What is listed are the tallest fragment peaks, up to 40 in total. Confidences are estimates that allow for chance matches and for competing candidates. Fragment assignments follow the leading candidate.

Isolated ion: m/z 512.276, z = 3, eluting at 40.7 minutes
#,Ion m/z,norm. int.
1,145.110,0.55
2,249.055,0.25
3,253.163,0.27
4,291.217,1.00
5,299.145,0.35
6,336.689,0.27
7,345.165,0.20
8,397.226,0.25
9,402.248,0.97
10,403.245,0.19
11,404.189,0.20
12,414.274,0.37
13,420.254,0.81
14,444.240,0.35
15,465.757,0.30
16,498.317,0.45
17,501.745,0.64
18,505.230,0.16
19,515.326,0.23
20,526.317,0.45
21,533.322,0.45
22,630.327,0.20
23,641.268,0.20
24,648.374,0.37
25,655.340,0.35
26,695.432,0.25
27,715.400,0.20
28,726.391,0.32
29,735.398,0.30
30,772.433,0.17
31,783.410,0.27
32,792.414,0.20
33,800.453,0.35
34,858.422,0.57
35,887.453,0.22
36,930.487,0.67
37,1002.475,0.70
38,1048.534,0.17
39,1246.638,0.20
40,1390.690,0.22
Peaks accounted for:
- y1, 291.22
- y2-H2O, 402.25
- y2, 420.25
- b8²⁺, 501.75
- tag ion, 145.11
- b3-NH3, 526.32
- y4, 648.37
- b7²⁺, 444.24
- b6, 800.45
- b4-NH3, 655.34
- b5-NH3, 726.39
- y5, 735.40
- b4²⁺, 336.69
- b6-NH3, 783.41
- y3-H2O, 515.33
- y6, 792.41
- y10-H2O²⁺, 630.33
Best hit: [+144.1021]-IREEAGSDLEK[+144.1021]
Confidence: secure, 99%
Not ruled out: none in contention
PTMs: an iTRAQ 4-plex tag on the N-terminus and an iTRAQ 4-plex tag on K11
Explained intensity: 52%
Bond coverage: 7 of 10
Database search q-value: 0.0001
Protein: Uncharacterized protein (DN052_04130, A0A2W1KSP2)
Observed mass: 1533.806 Da

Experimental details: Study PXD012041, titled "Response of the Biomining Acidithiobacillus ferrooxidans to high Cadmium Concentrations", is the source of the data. The sample was prepared from Acidithiobacillus ferrooxidans ATCC 53993. The sample: strain: ATCC 53993; material: cells; itraq mix: control (114), adapted to 100 mM CdSO4 (115), 60 min shock in 75 mM CdSO4 (116). Cleaved with trypsin. The data come from TripleTOF 5600.